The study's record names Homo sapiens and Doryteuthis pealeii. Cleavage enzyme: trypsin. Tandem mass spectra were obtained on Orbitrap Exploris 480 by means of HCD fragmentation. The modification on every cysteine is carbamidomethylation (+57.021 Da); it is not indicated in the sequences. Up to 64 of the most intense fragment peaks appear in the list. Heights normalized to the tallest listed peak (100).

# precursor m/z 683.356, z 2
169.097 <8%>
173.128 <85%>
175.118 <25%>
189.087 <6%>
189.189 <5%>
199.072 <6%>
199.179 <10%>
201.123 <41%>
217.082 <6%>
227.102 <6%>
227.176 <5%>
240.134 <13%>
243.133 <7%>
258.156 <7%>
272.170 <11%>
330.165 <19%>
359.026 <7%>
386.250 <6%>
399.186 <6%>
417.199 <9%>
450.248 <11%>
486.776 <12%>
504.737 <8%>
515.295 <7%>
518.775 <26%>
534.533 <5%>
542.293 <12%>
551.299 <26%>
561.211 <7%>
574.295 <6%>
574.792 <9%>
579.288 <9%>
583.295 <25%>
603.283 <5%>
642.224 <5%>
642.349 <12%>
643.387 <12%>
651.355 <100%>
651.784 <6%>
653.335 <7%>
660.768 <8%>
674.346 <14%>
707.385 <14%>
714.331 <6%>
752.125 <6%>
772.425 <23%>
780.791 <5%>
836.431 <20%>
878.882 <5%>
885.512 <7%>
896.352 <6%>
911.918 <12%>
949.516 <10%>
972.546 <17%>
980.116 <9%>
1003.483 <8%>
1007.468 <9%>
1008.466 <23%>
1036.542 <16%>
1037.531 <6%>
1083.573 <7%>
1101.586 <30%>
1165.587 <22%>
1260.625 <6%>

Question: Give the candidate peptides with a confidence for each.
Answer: SIESLEKEKM(ox)R (99%)

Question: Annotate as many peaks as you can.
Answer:
m/z 175.118: y1 +R
m/z 450.248: y3 +KM(ox)
m/z 579.288: y4 +E
m/z 707.385: y5 +K
m/z 836.431: y6 +E
m/z 949.516: y7 +L
m/z 1036.542: y8 +S
m/z 518.775: y8++
m/z 1165.587: y9 +E
m/z 583.295: y9++
m/z 201.123: b2 +SI
m/z 330.165: b3 +E
m/z 417.199: b4 +S
m/z 258.156: y2-CH4SO
m/z 386.250: y3-CH4SO
m/z 515.295: y4-CH4SO
m/z 643.387: y5-CH4SO
m/z 772.425: y6-CH4SO
m/z 885.512: y7-CH4SO
m/z 972.546: y8-CH4SO
m/z 486.776: y8-CH4SO++
m/z 1101.586: y9-CH4SO
m/z 551.299: y9-CH4SO++
m/z 574.295: y9-H2O++
m/z 399.186: b4-H2O
m/z 173.128: a2
m/z 651.355: precursor-CH4SO++
m/z 674.346: precursor-H2O++
m/z 189.087: int. ES-CO
m/z 199.072: int. ES-H2O
m/z 217.082: int. ES
m/z 243.133: int. IE

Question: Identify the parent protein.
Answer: 60 kDa neurofilament protein (Q01240, Doryteuthis pealeii), residues 219 to 229 (not unique: other genes encoding it, 2).

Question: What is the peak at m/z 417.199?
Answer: The peak at m/z 417.199 is b4: the first 4 residues (SIES), charge 1+.